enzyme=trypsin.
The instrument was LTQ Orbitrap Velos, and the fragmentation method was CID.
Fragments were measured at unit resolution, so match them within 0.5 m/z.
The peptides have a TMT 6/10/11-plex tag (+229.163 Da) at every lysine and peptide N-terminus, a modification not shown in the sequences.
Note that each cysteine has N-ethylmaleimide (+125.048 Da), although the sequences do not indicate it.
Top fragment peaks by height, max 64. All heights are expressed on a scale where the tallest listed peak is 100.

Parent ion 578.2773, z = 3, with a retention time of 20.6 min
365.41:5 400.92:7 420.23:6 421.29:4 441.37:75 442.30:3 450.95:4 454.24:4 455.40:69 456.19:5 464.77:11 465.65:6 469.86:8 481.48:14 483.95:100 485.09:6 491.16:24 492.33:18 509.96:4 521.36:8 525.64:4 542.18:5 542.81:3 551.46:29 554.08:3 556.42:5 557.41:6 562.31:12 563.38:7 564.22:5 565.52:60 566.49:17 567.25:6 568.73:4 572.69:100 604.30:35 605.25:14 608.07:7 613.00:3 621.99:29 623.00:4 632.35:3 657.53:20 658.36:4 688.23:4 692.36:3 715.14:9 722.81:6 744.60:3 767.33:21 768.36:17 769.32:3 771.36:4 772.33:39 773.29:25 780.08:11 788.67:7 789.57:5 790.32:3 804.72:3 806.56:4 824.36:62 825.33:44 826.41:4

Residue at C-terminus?
Arginine, R.

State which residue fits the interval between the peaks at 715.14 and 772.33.
Spacing 57.19 -> glycine (G), residue mass 57.02.

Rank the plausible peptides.
#1 EACGGHGYLAMNR | confident

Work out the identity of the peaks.
- y3, 420.23
- b6^2+, 455.40
- y8^2+, 481.48
- b7^2+, 483.95
- y4, 491.16
- b8^2+, 565.52
- y5, 604.30
- y5 M+1, 605.25
- b9^2+, 621.99
- b10^2+, 657.53
- b4, 715.14
- b11^2+, 722.81
- y6, 767.33
- b5, 772.33
- b5 M+1, 773.29
- b12^2+, 780.08
- y7, 824.36

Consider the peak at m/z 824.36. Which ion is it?
The peak at m/z 824.36 is y7: the last 7 residues (GYLAMNR), charge 1+.